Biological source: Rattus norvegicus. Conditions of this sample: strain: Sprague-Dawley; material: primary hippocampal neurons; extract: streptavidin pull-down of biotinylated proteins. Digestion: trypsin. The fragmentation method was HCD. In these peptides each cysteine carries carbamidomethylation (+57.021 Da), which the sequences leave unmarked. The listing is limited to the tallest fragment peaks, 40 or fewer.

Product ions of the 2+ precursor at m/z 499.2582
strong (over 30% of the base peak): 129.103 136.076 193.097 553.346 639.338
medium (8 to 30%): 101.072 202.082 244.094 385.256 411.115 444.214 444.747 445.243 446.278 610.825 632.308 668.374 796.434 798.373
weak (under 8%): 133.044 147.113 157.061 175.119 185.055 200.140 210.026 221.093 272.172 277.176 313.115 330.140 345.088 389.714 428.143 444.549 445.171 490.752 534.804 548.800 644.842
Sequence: SNQDPAPIR [0.99]
Chemical formula: C41H68N14O15
Precursor mass error: +3.0 ppm
Matched intensity: 35%
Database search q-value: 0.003
Source protein: Propionyl-CoA carboxylase beta chain, mitochondrial (Pccb, A6I2G1)
Position in protein: 283-291
Protein's organism: Rattus norvegicus
Measured neutral mass: 996.502 Da
Peak annotations: y(5) (553.346) | y(6) (668.374) | y(3) (385.256) | b(2) (202.082) | y(7) (796.434) | Imm-Q (101.072) | y(5)++ (277.176) | y(7)-H2O++ (389.714) | b(3)-NH3 (313.115) | y(1) (175.119) | b(4)-NH3 (428.143) | b(2)-NH3 (185.055) | b(3) (330.140) | b(4) (445.171)